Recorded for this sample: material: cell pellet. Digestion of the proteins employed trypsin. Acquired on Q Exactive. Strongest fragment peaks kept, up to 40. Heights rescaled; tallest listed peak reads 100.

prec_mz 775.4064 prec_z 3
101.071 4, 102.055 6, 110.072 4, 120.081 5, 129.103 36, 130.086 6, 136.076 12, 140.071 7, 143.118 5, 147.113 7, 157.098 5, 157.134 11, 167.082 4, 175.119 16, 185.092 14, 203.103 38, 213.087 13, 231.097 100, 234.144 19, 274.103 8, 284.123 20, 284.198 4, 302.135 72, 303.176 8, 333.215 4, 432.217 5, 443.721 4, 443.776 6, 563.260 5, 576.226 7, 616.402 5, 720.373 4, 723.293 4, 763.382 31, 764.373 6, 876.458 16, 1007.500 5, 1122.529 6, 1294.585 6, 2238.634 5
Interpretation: TEAIPDAYEFKDNTIIVAVSK
Confidence: fairly confident, 90%
Modified residues: none | Molecular formula: C105H166N24O35 | Monoisotopic mass: 2323.1947 Da | Mass error: +1.1 ppm | Share of listed intensity explained: 66% | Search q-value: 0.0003 | Neutral mass: 2323.197 Da | Stretches of unproven order: T1-E2, I4-I15, I16-A18
Peak labels:
- y1, 147.113
- y2, 234.144
- y3, 333.215
- y6, 616.402
- b2, 231.097
- b3, 302.135
- y1-H2O, 129.103
- y1-NH3, 130.086
- b2-H2O, 213.087
- b3-H2O, 284.123
- a2, 203.103
- int. IVA, 284.198
- int. PDAYE, 576.226
- int. PDAYEF, 723.293
- E immonium, 102.055
- F immonium, 120.081
- Y immonium, 136.076
Further peaks fit a co-eluting peptide: GVTGDNMLSLMEQR/2 at m/z 775.87, with b2 157.098, y1 175.119, y2 303.176, y3 432.217, y4 563.260, y7 876.458, y8 1007.500